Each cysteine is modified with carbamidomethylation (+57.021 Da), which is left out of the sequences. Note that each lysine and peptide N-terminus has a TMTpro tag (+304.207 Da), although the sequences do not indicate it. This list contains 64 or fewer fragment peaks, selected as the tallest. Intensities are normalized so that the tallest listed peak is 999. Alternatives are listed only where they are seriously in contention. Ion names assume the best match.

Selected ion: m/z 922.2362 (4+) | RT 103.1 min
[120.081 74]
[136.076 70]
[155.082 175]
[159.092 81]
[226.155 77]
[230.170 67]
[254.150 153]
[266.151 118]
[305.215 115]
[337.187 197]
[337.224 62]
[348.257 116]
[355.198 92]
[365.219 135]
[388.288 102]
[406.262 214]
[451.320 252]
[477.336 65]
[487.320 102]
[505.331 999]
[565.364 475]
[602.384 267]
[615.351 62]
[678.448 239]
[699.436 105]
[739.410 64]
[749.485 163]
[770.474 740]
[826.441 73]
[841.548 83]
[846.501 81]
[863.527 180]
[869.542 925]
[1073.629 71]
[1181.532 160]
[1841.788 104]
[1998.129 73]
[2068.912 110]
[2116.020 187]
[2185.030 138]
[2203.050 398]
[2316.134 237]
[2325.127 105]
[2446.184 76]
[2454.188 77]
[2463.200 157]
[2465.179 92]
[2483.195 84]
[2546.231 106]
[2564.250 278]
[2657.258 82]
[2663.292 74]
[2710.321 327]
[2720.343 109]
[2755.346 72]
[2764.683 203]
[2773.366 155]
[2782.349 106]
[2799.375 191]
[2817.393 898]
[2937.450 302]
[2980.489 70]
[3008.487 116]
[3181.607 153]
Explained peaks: 120.081 is imm. F | 155.082 is int(PG) | 254.150 is int(VPG) | 266.151 is int(PPA) | 305.215 is cleaved tag | 355.198 is int(PGVT) | 365.219 is int(VPPA) | 406.262 is b1 | 451.320 is y1 | 477.336 is a2 | 487.320 is b2-H2O | 505.331 is b2 | 565.364 is y2 | 602.384 is b3 | 615.351 is int(PGVTFL) | 678.448 is y3 | 699.436 is b4 | 749.485 is y4 | 770.474 is b5 | 841.548 is a6 | 846.501 is y5-NH3 | 863.527 is y5 | 869.542 is b6 | 1073.629 is y7-NH3 | 2116.020 is y17 | 2185.030 is y18-H2O | 2203.050 is y18 | 2316.134 is y19 | 2325.127 is b20 | 2446.184 is y20-NH3 | 2463.200 is y20 | 2465.179 is b22-H2O | 2483.195 is b22 | 2546.231 is y21-H2O | 2564.250 is y21 | 2710.321 is b24 | 2720.343 is y23 | 2799.375 is y24-H2O | 2817.393 is y24 | 2937.450 is b26 | 2980.489 is a27 | 3008.487 is b27 | 3181.607 is y28
ID: TVPPAVPGVTFLSGGQSEEEASINLNAINK, carrying a calcium ion in place of two protons (+37.947 Da) at an undetermined site (highly likely)
Observed mass: 3684.916 Da

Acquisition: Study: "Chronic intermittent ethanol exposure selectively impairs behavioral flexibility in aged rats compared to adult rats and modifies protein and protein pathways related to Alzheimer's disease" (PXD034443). Organism: Rattus norvegicus. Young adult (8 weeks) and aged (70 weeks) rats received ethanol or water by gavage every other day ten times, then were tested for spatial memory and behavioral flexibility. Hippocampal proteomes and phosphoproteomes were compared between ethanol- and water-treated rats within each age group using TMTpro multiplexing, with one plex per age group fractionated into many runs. Recorded for this sample: material: hippocampus; time: young adult (8 weeks old at start); tmt mix: ethanol gavage and water gavage rats; fraction: 6. Proteins were subjected to digestion with trypsin. The instrument was Q Exactive HF.